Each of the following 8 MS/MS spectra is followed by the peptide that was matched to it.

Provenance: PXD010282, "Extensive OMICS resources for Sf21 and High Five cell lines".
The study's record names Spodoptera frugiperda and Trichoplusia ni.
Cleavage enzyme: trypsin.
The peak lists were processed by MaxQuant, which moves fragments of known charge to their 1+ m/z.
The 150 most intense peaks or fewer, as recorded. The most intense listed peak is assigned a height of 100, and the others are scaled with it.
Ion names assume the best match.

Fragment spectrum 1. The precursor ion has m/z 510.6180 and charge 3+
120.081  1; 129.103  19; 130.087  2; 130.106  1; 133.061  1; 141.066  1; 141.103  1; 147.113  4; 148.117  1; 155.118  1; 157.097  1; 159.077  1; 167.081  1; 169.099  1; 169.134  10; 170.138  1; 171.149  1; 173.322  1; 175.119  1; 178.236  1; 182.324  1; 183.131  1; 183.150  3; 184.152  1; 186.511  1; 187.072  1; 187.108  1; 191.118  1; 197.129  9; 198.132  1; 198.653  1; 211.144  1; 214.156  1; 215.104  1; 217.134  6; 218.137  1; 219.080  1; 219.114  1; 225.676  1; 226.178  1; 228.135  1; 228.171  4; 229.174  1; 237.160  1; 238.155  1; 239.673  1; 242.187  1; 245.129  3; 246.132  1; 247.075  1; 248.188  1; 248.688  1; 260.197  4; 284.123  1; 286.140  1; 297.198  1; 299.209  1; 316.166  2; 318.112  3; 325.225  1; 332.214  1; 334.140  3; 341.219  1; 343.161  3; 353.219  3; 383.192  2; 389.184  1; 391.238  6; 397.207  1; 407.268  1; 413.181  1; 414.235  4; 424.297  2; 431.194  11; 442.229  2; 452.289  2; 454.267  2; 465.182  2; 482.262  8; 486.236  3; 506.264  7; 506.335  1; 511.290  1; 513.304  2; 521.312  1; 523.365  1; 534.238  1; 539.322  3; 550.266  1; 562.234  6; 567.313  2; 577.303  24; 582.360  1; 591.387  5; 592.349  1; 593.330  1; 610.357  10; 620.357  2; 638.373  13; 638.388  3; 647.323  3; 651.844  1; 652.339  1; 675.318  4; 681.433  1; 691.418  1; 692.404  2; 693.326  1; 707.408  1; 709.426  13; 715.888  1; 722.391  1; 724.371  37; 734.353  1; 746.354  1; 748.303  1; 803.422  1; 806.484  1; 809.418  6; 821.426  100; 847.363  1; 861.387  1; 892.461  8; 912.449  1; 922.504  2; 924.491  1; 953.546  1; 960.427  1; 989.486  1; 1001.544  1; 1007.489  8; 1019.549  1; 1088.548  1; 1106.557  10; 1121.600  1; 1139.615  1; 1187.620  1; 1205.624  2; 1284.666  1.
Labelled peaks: 147.11 = y1; 260.20 = y2; 391.24 = y3; 506.26 = y4; 577.30 = y5; 724.37 = y6; 821.43 = y7; 892.46 = y8; 1007.49 = y9; 1106.56 = y10; 1205.62 = y11; 651.84 = y12++; 715.89 = y13++; 228.17 = b2; 325.23 = b3; 424.30 = b4; 523.37 = b5; 638.39 = b6; 709.43 = b7; 806.48 = b8; 953.55 = b9; 1139.62 = b11; 129.10 = y1-H2O; 130.09 = y1-NH3; 242.19 = y2-H2O; 989.49 = y9-H2O; 1088.55 = y10-H2O; 1187.62 = y11-H2O; 1284.67 = y12-H2O; 211.14 = b2-NH3; 407.27 = b4-NH3; 506.34 = b5-NH3; 691.42 = b7-H2O; 692.40 = b7-NH3; 1121.60 = b11-H2O; 681.43 = a7; 141.10 = AP-CO internal; 159.08 = DA-CO internal; 169.10 = AP internal; 169.13 = PV-CO internal; 187.07 = DA internal; 187.11 = VD-CO internal; 191.12 = FA-CO internal; 197.13 = PV internal; 215.10 = VD internal; 217.13 = PF-CO internal; 219.08 = DM-CO internal; 219.11 = FA internal; 245.13 = PF internal; 247.08 = DM internal; 284.12 = DAP internal; 286.14 = VDA internal; 316.17 = APF internal; 318.11 = ADM internal; 334.14 = FAD internal; 383.19 = VDAP internal; 431.19 = DAPF internal; 465.18 = FADM internal; 482.26 = PVVDA internal; 562.23 = PFADM internal; 675.32 = PFADML internal; 120.08 = Imm-F; 130.11 = y1-H2O isotope; 148.12 = y1 isotope; 170.14 = PV-CO internal isotope; 198.13 = PV internal isotope; 218.14 = PF-CO internal isotope; 229.17 = b2 isotope; 246.13 = PF internal isotope
Assignment: VKPVVDAPFADMLK
Conf.: 0.99
Alternatives: none found
PTMs: none | Error: -0.1 ppm | Taxon: Trichoplusia ni

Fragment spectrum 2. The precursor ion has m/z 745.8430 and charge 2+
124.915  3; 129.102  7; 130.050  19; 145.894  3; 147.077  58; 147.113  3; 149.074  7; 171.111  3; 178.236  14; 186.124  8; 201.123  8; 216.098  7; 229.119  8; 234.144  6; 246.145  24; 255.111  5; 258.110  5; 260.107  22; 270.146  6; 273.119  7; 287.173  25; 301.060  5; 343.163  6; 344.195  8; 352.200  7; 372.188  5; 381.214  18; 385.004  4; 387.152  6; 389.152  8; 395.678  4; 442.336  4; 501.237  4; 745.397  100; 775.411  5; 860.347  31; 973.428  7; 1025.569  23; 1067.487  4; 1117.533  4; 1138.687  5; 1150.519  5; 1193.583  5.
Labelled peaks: 147.08 = y1; 246.15 = y2; 260.11 = b2; 389.15 = b3; 860.35 = b8; 973.43 = b9; 130.05 = y1-NH3; 229.12 = y2-NH3; 343.16 = y3-NH3; 501.24 = y5-NH3; 171.11 = GL internal; 216.10 = TN internal; 255.11 = GTN-H2O internal; 258.11 = QE internal; 273.12 = GTN internal; 372.19 = GTNV internal; 387.15 = QEE internal
Assignment: MQEEGGLDLGTNVQ
Conf.: 0.90
Alternatives: none found
PTMs: none | Error: -0.3 ppm

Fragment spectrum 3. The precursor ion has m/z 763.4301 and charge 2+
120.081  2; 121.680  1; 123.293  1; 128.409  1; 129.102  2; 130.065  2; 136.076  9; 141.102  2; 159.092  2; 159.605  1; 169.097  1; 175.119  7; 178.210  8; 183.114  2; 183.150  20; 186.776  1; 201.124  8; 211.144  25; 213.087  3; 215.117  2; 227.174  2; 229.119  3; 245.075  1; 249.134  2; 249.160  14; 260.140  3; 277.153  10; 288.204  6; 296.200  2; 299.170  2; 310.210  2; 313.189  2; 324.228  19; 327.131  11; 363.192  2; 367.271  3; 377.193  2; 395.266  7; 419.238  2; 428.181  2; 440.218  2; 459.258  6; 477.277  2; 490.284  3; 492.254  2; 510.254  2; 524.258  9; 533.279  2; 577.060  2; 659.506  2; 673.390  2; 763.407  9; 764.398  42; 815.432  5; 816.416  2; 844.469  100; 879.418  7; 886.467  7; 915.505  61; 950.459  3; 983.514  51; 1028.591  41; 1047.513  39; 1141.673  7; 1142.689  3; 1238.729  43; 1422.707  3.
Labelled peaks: 175.12 = y1; 419.24 = y3; 533.28 = y4; 844.47 = y7; 915.51 = y8; 1028.59 = y9; 1141.67 = y10; 1238.73 = y11; 260.14 = a2; 141.10 = AP-CO internal; 169.10 = AP internal; 183.15 = PL-CO internal; 211.14 = PL internal; 227.17 = LL internal; 324.23 = PLL internal; 395.27 = PLLA internal; 120.08 = Imm-F; 159.09 = Imm-W
Assignment: WTPLLAPTINPFR
Conf.: 0.99
Alternatives: none found
PTMs: none | Error: +0.2 ppm | Taxon: Trichoplusia ni

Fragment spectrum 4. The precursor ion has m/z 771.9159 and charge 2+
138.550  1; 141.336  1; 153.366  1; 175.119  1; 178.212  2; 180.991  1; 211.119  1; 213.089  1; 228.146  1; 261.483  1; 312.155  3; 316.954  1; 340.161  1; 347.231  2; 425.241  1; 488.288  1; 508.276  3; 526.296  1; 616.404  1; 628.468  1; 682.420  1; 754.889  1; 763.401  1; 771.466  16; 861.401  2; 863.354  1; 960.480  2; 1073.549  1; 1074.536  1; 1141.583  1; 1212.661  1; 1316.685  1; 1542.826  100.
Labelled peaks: 175.12 = y1; 861.40 = y7; 960.48 = y8; 1073.55 = y9; 228.15 = b2; 682.42 = b6; 1141.58 = b10; 211.12 = b2-NH3; 340.16 = b3-NH3; 763.40 = precursor-NH3++; 1542.83 = precursor
Assignment: AREILVEESNVQR
Conf.: 0.90
Alternatives: none found
PTMs: none | Error: +0.7 ppm

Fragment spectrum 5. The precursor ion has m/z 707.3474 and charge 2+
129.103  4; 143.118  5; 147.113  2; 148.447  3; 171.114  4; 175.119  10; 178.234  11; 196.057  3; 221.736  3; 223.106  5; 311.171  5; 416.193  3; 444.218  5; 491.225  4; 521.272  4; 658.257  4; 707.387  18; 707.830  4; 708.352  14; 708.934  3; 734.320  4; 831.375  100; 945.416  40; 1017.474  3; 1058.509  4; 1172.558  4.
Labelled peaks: 175.12 = y1; 491.23 = y4; 734.32 = y6; 831.38 = y7; 416.19 = y7++; 945.42 = y8; 1058.51 = y9; 1172.56 = y10; 171.11 = b2; 143.12 = a2
Assignment: GLANLNPGWNSDR
Conf.: 0.99
Alternatives: none found
PTMs: none | Error: +0.4 ppm | Taxon: Trichoplusia ni

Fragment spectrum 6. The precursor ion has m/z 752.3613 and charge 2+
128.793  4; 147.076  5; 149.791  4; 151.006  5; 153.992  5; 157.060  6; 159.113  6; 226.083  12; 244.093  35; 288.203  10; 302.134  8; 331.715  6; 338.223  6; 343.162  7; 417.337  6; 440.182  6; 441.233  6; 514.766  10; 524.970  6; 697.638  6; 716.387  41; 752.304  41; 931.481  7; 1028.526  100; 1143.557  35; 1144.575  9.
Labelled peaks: 716.39 = y6; 931.48 = y8; 1028.53 = y9; 514.77 = y9++; 1143.56 = y10; 157.06 = b2-H2O; 244.09 = b3-H2O; 343.16 = b4-H2O; 147.08 = a2; 302.13 = SVD internal; 441.23 = PTEI internal
Assignment: SSSVDPTNPTEIEK
Conf.: 0.90
Alternatives: none found
PTMs: none | Error: -1.3 ppm | Taxon: Trichoplusia ni

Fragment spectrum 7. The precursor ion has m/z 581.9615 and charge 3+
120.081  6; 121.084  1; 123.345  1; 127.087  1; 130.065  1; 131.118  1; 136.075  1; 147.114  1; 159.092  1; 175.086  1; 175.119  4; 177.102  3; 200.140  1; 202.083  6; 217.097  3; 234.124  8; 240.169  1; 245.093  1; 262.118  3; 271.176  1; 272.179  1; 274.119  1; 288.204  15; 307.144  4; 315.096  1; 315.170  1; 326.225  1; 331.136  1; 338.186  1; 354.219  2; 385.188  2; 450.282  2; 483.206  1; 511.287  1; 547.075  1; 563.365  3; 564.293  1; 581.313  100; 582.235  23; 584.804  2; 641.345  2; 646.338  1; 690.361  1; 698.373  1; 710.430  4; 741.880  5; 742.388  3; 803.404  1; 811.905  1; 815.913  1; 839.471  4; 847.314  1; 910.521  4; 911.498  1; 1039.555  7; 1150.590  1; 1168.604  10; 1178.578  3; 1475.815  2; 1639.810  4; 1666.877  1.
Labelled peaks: 147.11 = y1; 450.28 = y3; 563.37 = y4; 710.43 = y5; 839.47 = y6; 910.52 = y7; 1039.56 = y8; 1168.60 = y9; 584.80 = y9++; 641.35 = y10++; 698.37 = y11++; 741.88 = y12++; 262.12 = b2; 1150.59 = y9-H2O; 245.09 = b2-NH3; 331.14 = b3-H2O; 234.12 = a2; 202.08 = SN internal; 120.08 = Imm-F; 121.08 = Imm-F isotope; 742.39 = y12++ isotope
Assignment: NFSNIEEAEFLFRK
Conf.: 0.99
Alternatives: none found
PTMs: none | Error: -0.1 ppm | Taxon: Trichoplusia ni

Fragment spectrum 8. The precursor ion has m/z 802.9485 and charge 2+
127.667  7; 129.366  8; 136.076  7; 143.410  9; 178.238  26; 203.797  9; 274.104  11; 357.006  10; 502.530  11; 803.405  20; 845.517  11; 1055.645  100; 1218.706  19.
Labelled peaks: 845.52 = y9; 1055.65 = y11; 1218.71 = y12; 274.10 = b3; 136.08 = Imm-Y
Assignment: ADSIYPIVSAASIVAK
Conf.: 0.90
Alternatives: none found
PTMs: none | Error: +0.2 ppm